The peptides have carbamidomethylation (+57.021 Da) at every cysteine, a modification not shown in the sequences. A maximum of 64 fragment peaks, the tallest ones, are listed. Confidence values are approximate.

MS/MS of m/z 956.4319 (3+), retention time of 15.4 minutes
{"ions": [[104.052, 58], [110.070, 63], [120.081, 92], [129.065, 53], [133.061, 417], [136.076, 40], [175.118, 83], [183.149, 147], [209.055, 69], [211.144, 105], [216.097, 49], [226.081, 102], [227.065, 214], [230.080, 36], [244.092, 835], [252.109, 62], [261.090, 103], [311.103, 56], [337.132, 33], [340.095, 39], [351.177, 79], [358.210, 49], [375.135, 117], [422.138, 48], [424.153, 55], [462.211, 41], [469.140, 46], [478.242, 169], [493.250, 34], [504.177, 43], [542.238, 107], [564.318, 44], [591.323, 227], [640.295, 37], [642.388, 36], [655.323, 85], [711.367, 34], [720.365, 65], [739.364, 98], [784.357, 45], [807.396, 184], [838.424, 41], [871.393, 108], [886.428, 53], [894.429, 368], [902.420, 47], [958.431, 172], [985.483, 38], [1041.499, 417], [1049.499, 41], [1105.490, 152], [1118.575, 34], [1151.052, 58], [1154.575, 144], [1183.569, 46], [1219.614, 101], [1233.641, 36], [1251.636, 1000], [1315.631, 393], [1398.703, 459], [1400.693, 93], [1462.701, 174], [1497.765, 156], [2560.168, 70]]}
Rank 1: DQMEYM[+15.9949]LQNHVFPLFSSELGYM[+15.9949]R 99%
Molecular formula: C127H187N31O39S3 | Precursor mass error: -0.9 ppm | Explained intensity: 75% | Bond coverage: 12 of 22 | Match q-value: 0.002 | Residues the ladder does not order: D1-Q2, Y5-V11, P13-L14, G20-M22
Peak identities: 175.118 is y1 +R; 542.238 is y4 +GYM[+15.9949]; 655.323 is y5 +L; 784.357 is y6 +E; 871.393 is y7 +S; 958.431 is y8 +S; 1105.490 is y9 +F; 1315.631 is y11 +PL; 1462.701 is y12 +F; 244.092 is b2 +DQ; 375.135 is b3 +M; 504.177 is b4 +E; 478.242 is y4-CH4SO; 591.323 is y5-CH4SO; 720.365 is y6-CH4SO; 807.396 is y7-CH4SO; 894.429 is y8-CH4SO; 1041.499 is y9-CH4SO; 1154.575 is y10-CH4SO; 1251.636 is y11-CH4SO; 1398.703 is y12-CH4SO; 1497.765 is y13-CH4SO; 226.081 is b2-H2O; 227.065 is b2-NH3; 216.097 is a2; 351.177 is NHV internal; 358.210 is FPL internal; 424.153 is MEY internal; 493.250 is LQNH internal; 104.052 is immonium M; 110.070 is immonium H; 120.081 is immonium F; 136.076 is immonium Y

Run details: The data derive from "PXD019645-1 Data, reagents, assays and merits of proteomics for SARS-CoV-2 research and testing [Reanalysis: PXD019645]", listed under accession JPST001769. The peptides result from digestion with trypsin. Analysis was carried out on Orbitrap Fusion Lumos.